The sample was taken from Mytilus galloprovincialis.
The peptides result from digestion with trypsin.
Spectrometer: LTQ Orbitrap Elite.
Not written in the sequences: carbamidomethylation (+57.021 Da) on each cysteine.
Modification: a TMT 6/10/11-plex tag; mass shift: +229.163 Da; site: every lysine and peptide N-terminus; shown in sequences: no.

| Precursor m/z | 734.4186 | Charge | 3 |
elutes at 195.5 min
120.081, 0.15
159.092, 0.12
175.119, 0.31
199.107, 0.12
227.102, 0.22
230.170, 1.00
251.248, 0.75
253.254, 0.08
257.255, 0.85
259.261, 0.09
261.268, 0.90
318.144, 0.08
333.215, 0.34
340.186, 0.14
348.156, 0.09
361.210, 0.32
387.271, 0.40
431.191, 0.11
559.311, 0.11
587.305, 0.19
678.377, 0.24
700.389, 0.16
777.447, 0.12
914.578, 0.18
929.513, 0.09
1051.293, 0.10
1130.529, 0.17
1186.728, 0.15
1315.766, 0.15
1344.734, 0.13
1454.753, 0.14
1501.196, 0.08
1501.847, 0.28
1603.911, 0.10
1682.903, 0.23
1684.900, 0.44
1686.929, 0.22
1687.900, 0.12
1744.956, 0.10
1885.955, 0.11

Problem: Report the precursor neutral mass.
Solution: A neutral mass of 2200.234 Da follows from (m/z − 1.00728) × 3.

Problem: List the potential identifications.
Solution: MPELWEDIKVDVIR [0.99]

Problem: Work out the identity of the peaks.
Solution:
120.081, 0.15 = ?
159.092, 0.12 = imm W
175.119, 0.31 = y1
199.107, 0.12 = ?
227.102, 0.22 = ?
230.170, 1.00 = whole tag
251.248, 0.75 = ?
253.254, 0.08 = ?
257.255, 0.85 = ?
259.261, 0.09 = ?
261.268, 0.90 = ?
318.144, 0.08 = ?
333.215, 0.34 = a1
340.186, 0.14 = int PEL
348.156, 0.09 = ?
361.210, 0.32 = b1
387.271, 0.40 = y3
431.191, 0.11 = ?
559.311, 0.11 = a3
587.305, 0.19 = b3
678.377, 0.24 = ?
700.389, 0.16 = b4
777.447, 0.12 = ?
914.578, 0.18 = ?
929.513, 0.09 = ?
1051.293, 0.10 = ?
1130.529, 0.17 = b7
1186.728, 0.15 = y8
1315.766, 0.15 = y9
1344.734, 0.13 = ?
1454.753, 0.14 = ?
1501.196, 0.08 = ?
1501.847, 0.28 = y10
1603.911, 0.10 = ?
1682.903, 0.23 = b10-NH3
1684.900, 0.44 = ?
1686.929, 0.22 = ?
1687.900, 0.12 = ?
1744.956, 0.10 = ?
1885.955, 0.11 = ?

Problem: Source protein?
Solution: Laminin, beta 1 (MGAL_10B068290, A0A8B6D042), residues 614 to 627.